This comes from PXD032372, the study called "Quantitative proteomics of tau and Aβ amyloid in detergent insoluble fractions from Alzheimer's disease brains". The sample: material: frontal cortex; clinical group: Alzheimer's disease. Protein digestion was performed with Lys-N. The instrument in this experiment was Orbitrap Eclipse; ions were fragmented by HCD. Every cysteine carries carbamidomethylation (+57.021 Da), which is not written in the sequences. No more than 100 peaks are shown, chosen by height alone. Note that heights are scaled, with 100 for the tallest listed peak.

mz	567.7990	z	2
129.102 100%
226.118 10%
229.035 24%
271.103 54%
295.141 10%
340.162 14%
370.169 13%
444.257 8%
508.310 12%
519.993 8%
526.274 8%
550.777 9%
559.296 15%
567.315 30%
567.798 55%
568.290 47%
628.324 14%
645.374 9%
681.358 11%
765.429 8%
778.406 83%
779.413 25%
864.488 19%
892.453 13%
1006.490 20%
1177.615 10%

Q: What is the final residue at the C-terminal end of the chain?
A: D = aspartate.

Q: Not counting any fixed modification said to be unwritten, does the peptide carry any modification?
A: Nope.

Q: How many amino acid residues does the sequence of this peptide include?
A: Peptide length = 10 residues.

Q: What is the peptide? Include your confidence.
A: KNNPPTIVHD (confidence 99%)

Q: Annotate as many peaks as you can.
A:
b2-NH3	226.118
y2	271.103
b3-NH3	340.162
y3	370.169
PPTIV internal	508.310
prec-NH3 2+	559.296
prec 2+	567.798
PPTIVH internal	645.374
y6	681.358
b7	765.429
y7	778.406
y7 isotope	779.413
b8	864.488
y8	892.453
y9	1006.490